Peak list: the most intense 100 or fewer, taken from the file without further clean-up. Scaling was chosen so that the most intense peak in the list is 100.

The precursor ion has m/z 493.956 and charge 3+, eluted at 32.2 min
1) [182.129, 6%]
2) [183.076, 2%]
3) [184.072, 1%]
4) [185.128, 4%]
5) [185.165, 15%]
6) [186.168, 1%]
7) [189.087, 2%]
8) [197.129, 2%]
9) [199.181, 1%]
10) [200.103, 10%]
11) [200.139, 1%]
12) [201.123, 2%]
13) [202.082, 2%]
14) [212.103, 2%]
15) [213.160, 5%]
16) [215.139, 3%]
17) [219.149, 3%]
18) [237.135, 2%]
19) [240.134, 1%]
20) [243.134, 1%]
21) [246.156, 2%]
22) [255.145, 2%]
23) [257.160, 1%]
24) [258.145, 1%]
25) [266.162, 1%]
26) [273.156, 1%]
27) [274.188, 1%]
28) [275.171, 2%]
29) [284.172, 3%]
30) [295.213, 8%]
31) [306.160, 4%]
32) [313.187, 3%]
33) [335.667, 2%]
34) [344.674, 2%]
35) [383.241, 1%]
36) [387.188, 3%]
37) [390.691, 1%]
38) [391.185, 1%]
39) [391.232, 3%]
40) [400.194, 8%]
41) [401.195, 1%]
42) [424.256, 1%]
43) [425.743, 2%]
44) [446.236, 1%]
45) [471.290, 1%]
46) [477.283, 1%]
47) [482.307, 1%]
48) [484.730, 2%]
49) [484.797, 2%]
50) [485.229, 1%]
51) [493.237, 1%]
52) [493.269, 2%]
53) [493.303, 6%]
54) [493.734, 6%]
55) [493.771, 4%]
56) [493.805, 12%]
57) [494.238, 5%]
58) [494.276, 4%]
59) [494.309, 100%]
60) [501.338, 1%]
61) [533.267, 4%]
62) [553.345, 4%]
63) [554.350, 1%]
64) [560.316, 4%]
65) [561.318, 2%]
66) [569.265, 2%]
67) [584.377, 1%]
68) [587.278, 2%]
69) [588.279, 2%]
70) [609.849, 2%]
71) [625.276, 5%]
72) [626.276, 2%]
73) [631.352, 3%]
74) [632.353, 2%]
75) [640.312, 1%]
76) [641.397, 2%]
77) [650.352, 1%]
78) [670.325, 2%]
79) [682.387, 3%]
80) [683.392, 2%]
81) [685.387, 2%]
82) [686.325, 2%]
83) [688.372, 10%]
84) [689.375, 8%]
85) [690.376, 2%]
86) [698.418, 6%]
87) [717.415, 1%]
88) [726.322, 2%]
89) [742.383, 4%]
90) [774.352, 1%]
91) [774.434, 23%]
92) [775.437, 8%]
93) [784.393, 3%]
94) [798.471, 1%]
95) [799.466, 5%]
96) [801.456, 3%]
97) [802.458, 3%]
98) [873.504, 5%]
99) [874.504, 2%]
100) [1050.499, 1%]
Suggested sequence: LKEISNLEAVVHK
Conf.: 90%
Mods: none; Backbone bonds with an ion: 6 of 12; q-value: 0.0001; From protein: Structural maintenance of chromosomes protein (CTHT_0066330, G0SGH3); Protein's organism: Chaetomium thermophilum; Order not shown by the fragments: L1-N6, H12-K13
Fragment matches:
y5+: 553.345
y6+: 682.387
y2+: 284.172
b6+: 685.387
y6+ isotope: 683.392
y3+: 383.241
y5+ isotope: 554.350
y4+: 482.307
y2-H2O+: 266.162
b7+: 798.471

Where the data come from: The sample under study is from Thermochaetoides thermophila. Conditions of this sample: material: purified mitochondrial complex I. The digesting enzyme was trypsin. Spectra from Orbitrap Fusion Lumos, fragmentation method HCD.